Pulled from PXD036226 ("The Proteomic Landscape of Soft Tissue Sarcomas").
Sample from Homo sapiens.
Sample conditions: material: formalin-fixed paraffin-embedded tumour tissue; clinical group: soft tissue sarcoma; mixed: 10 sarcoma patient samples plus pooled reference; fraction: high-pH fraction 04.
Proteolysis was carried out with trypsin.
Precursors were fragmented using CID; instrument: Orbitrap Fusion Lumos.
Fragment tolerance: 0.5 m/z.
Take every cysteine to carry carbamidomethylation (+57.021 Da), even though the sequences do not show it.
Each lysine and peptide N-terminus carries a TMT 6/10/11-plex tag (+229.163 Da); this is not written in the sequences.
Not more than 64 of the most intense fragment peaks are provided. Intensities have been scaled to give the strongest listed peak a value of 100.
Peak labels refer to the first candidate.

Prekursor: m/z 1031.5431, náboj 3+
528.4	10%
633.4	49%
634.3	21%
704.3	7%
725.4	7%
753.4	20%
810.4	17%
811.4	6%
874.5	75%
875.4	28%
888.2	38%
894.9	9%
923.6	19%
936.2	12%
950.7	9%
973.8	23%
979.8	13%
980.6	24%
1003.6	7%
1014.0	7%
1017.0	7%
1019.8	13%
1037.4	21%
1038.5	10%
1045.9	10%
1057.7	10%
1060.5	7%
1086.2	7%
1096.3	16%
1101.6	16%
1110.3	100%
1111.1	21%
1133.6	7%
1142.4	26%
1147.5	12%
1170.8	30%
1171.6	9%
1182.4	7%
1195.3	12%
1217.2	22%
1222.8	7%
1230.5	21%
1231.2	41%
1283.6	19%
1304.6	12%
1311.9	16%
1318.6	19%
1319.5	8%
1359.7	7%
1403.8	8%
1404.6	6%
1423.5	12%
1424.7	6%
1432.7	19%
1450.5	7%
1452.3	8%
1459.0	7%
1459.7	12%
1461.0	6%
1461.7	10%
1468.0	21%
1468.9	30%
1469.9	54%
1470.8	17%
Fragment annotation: {"633.4": "y4", "704.3": "y5", "874.5": "y7", "1003.6": "y8", "1060.5": "y9", "1147.5": "y10", "1318.6": "y12", "894.9": "y14++", "1142.4": "y20++", "1170.8": "y21++", "1283.6": "y23++", "1311.9": "y24++", "1403.8": "y26++", "936.2": "y26+++", "528.4": "b4", "753.4": "b6", "810.4": "b7", "1304.6": "b13", "888.2": "b15++", "973.8": "b17++", "1017.0": "b18++", "1045.9": "b19++", "1110.3": "b20++", "1195.3": "b22++", "725.4": "a6", "923.6": "y15++ or b8", "1230.5": "b23++ or b12-NH3", "634.3": "y4 iso1", "811.4": "b7 iso1", "875.4": "y7 iso1", "1319.5": "y12 iso1"}
What it could be:
* GPSGPQGP(+15.99)GGPP(+15.99)GP(+15.99)KGNSGEP(+15.99)GAP(+15.99)GSK, probability 65%
* something unlisted, probability 35%
Observed mass: 3091.607 Da